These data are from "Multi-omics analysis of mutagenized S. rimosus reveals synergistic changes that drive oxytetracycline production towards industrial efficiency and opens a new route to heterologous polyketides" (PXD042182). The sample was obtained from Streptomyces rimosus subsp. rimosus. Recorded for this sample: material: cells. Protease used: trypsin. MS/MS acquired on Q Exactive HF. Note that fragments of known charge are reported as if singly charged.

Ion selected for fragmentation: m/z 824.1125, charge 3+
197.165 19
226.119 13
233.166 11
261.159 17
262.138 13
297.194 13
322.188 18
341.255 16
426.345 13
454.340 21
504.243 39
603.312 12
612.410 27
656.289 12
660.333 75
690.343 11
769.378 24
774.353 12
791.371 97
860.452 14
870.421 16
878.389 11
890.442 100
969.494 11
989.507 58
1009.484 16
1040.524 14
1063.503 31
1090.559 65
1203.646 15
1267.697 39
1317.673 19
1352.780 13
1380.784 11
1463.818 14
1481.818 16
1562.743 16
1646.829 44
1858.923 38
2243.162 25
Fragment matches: y2 +DK at 262.138; y4 +NQ at 504.243; y5 +V at 603.312; y6 +G at 660.333; y7 +M at 791.371; y8 +V at 890.442; y9 +V at 989.507; y10 +T at 1090.559; y11 +I at 1203.646; y14 +DED at 1562.743; y17 +PAK at 1858.923; y21 at 2243.162; b3 +KVL at 341.255; b4 +I at 454.340; b6 +SA at 612.410; b12 at 1267.697; b13 +I at 1380.784; b14 +T at 1481.818; y7-NH3 at 774.353; b14-H2O at 1463.818; a4 at 426.345; a13 at 1352.780; int(PAK) at 297.194; int(PAKDED) at 656.289
Shortlist:
#1 KVLISAPAKDEDITVVMGVNQDK [99%]
Modified residues: none; Elemental formula: C107H184N28O36S; Calculated monoisotopic mass: 2469.3149 Da; Error: +0.3 ppm; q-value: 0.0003; Protein match: Glyceraldehyde-3-phosphate dehydrogenase 2 (gap2, A0ABY3Z951); Taxon: Streptomyces rimosus